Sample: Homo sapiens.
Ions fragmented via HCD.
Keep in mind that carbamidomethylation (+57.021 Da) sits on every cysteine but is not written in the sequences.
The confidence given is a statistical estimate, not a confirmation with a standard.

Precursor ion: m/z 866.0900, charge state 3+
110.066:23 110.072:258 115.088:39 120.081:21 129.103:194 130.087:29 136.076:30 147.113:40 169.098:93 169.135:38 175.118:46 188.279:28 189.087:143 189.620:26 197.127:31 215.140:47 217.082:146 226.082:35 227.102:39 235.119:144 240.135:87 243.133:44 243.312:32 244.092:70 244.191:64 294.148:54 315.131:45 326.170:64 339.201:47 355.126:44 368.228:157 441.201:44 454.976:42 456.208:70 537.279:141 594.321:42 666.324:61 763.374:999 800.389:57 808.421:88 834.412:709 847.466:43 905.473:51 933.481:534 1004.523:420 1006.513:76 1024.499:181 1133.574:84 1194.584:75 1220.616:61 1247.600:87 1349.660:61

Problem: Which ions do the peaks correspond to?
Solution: 175.12 (y1 +R), 537.28 (y4 +FTN), 666.32 (y5 +E), 763.37 (y6 +P), 834.41 (y7 +A), 933.48 (y8 +V), 1004.52 (y9 +A), 1133.57 (y10 +E), 1247.60 (y11 +N), 217.08 (b2 +SE), 456.21 (b5 +PAA), 1024.50 (b10), 1220.62 (b12 +PV), 1349.66 (b13 +E), 189.09 (a2), 169.10 (internal-PA), 169.14 (internal-PV-CO), 197.13 (internal-PV), 226.08 (internal-EN-H2O), 227.10 (internal-EP), 240.14 (internal-PAA), 244.09 (internal-EN), 315.13 (internal-NEA), 326.17 (internal-PEV), 339.20 (internal-AVAP), 368.23 (internal-PAAK), 441.20 (internal-PEVD), 120.08 (immonium F)

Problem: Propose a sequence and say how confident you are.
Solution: SEPAAKPEVDPVENEAVAPEFTNR
Estimated probability: 0.99

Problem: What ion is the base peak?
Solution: You are looking at y6 at m/z 763.374, which corresponds to the last 6 residues (PEFTNR), charge 1+.

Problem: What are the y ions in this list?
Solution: y1, y4, y5, y6, y7, y8, y9, y10 and y11.